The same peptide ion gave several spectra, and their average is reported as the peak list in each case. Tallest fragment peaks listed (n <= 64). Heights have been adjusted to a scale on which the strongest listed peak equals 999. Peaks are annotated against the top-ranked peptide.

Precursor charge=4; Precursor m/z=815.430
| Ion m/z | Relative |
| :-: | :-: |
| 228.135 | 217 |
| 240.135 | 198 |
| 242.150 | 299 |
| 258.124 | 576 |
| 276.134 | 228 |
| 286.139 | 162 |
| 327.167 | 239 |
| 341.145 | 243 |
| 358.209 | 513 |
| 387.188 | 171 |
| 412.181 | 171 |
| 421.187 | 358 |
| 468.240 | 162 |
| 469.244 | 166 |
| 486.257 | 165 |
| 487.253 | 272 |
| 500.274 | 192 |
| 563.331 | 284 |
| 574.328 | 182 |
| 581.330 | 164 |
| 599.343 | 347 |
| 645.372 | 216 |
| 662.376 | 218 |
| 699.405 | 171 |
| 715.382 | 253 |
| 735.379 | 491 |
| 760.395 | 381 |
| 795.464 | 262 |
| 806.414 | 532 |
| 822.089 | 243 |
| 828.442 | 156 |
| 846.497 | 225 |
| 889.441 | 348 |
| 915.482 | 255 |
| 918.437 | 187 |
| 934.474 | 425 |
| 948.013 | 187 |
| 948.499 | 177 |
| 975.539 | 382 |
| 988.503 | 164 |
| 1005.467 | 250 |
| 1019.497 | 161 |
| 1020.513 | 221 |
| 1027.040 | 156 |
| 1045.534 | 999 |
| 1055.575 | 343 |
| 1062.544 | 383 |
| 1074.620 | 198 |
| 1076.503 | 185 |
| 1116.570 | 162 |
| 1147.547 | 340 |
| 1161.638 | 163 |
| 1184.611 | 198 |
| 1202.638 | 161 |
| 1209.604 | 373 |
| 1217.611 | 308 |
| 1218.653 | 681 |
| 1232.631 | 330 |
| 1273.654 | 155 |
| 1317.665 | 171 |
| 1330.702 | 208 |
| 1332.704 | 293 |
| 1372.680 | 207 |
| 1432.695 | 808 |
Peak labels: 760.395 (y7), 889.441 (y8), 599.343 (b6), 1232.631 (y24++), 1217.611 (y11), 795.464 (b8), 341.145 (int PGGE), 822.089 (y24+++), 645.372 (y6), 1330.702 (y12), 500.274 (b5), 948.013 (y17++), 574.328 (y5), 948.499 (y17++ M+1), 412.181 (int PGGEA), 387.188 (int GTEV), 581.330 (b6-H2O), 988.503 (y9), 1116.570 (y10), 1027.040 (y19++), 1273.654 (y25-NH3++)
Likeliest peptide: VIGTEVPVPGGEASAIQSVHITQVEDAANTLR (high, 90%)
Mods: none | Elemental formula: C140H232N40O49 | Calculated mass: 3257.6892 Da | Explained intensity: 26%

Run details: Sample from Escherichia coli. MS2 fragmentation method: HCD.